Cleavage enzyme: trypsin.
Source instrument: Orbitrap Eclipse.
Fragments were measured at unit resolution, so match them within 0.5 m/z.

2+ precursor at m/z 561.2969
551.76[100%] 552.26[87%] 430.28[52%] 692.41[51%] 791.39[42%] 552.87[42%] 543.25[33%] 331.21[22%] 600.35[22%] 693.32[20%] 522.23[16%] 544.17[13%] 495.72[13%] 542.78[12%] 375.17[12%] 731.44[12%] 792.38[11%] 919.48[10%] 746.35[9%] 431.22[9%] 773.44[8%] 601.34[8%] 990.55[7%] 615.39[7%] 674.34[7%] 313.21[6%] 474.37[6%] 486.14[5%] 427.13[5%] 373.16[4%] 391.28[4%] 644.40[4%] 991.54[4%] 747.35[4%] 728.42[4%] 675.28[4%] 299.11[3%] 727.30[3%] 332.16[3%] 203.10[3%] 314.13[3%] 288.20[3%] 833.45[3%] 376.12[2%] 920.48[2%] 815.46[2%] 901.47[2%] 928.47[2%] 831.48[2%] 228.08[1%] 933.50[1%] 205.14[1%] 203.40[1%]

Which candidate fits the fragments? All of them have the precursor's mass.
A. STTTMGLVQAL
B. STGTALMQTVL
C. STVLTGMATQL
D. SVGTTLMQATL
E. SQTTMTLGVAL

A: STTTMGLVQAL. b and y ions matched in the spectrum: 13 for A, 3 for B, 3 for C, 1 for D and 3 for E.

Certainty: 0.99
Interpreted peaks: 552.26: p-H2O 2+ | 430.28: y4 | 692.41: b7 | 791.39: b8 | 543.25: y5 | 331.21: y3 | 600.35: y6 | 693.32: b7 13C | 522.23: b5 | 544.17: y5 13C | 731.44: y7 | 792.38: b8 13C | 919.48: b9 | 431.22: y4 13C | 773.44: b8-H2O | 601.34: y6 13C | 990.55: b10 | 674.34: b7-H2O | 313.21: y3-H2O | 373.16: b4-H2O | 391.28: b4 | 991.54: b10 13C | 675.28: b7-H2O 13C | 203.10: y2 | 920.48: b9 13C | 815.46: y8-NH3 | 901.47: b9-H2O